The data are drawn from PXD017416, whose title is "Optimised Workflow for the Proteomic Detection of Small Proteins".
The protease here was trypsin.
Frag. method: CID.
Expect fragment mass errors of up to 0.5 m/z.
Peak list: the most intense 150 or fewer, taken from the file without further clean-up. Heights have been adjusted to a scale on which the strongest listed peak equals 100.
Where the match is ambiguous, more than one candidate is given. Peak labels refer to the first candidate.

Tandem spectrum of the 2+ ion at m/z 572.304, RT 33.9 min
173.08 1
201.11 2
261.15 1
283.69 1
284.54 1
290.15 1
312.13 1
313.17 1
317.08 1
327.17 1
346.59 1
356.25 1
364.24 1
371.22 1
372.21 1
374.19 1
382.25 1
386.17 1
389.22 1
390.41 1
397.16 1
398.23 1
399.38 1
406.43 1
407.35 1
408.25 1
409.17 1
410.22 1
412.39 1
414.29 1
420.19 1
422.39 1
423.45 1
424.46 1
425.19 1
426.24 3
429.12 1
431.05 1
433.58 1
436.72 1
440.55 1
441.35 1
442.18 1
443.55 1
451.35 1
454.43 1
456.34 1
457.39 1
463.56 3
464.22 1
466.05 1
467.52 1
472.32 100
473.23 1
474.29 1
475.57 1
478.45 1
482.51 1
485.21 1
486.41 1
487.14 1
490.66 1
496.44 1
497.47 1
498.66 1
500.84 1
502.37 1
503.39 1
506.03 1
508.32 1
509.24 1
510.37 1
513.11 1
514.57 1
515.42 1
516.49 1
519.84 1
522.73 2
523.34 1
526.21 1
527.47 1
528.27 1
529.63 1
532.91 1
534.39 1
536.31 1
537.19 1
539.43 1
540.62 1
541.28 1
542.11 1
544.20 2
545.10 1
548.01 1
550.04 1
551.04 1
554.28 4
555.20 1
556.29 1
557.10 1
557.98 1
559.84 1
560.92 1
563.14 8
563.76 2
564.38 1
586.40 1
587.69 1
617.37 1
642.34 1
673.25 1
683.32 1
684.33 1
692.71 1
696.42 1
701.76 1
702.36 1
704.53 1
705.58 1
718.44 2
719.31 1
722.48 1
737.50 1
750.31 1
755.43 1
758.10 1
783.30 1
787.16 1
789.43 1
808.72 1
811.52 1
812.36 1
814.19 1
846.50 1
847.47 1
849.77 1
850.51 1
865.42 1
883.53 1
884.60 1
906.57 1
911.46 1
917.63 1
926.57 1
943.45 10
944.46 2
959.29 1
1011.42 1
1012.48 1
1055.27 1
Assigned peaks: 943.45 (y9), 472.32 (y9^2+), 426.24 (b5), 463.56 (y9-H2O^2+), 563.14 (parent-H2O^2+), 944.46 (y9 M+1)
Peptide: VTPGATDIQKN (confidence 0.99)
Modified residues: none
Share of listed intensity explained: 64%
Backbone bonds with an ion: 2 of 10
Measured neutral mass: 1142.593 Da
Cleavage: one end was not made by the enzyme